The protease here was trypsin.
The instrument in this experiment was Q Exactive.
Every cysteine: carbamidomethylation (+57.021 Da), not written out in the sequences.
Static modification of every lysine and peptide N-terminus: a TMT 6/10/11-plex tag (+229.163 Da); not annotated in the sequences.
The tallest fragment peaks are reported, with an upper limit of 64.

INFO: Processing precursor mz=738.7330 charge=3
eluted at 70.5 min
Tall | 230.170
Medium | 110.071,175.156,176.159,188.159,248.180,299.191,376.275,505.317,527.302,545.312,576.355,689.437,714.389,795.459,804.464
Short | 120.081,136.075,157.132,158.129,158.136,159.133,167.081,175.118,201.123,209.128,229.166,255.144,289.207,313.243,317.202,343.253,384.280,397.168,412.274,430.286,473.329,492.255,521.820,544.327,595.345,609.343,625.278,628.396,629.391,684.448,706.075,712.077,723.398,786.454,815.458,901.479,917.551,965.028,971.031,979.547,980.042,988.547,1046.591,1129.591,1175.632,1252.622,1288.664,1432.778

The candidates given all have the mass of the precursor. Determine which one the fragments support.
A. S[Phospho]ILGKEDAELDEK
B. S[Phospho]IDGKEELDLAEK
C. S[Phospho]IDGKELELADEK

B = S[Phospho]IDGKEELDLAEK. Number of matched b and y ions: 3 for A, 11 for B and 8 for C.

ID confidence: almost certain
Fragment matches: 230.170 intact tag | 376.275 y1+ | 689.437 y4+ | 576.355 y3+ | 527.302 b3-H3PO4+ | 505.317 y2+ | 804.464 y5+ | 795.459 y10++ | 714.389 b9-H3PO4++ | 397.168 b1+ | 917.551 y6+ | 412.274 b2-H3PO4+ | 1046.591 y7+ | 1175.632 y8+ | 706.075 precursor-H3PO4+++ | 625.278 b3+ | 544.327 GKE internal | 786.454 y5-H2O+